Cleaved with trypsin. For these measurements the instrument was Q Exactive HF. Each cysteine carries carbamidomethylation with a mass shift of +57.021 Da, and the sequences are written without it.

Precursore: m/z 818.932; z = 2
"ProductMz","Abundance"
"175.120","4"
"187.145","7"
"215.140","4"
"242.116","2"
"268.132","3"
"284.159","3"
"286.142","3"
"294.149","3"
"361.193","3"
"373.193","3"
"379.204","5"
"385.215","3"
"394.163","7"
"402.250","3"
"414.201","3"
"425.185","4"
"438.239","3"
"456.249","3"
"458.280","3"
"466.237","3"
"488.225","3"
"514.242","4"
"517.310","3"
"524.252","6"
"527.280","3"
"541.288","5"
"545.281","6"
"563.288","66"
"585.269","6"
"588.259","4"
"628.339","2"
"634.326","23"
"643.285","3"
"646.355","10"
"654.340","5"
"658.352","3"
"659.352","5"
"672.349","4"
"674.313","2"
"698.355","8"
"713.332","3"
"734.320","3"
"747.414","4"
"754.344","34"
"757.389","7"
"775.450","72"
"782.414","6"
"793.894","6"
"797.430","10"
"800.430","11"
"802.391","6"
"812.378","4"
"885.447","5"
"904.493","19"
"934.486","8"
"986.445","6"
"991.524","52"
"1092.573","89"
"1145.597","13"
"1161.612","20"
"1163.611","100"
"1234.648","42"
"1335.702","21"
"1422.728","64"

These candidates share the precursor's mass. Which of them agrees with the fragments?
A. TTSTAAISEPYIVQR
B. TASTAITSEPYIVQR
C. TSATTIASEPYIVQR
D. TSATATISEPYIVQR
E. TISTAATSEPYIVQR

E: TISTAATSEPYIVQR. Matched ions (b and y): 5 for A, 6 for B, 5 for C, 5 for D and 11 for E.

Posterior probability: 99%
Marked peaks: y1 at 175.120, a2 at 187.145, b2 at 215.140, b3-18 at 284.159, y3 at 402.250, b5-18 at 456.249, b6-18 at 527.280, b7-18 at 628.339, y12-18^2+ at 659.352, y6 at 775.450, y7 at 904.493, y8 at 991.524, y9 at 1092.573, y10-18 at 1145.597, y10 at 1163.611, y11 at 1234.648, y12 at 1335.702, y13 at 1422.728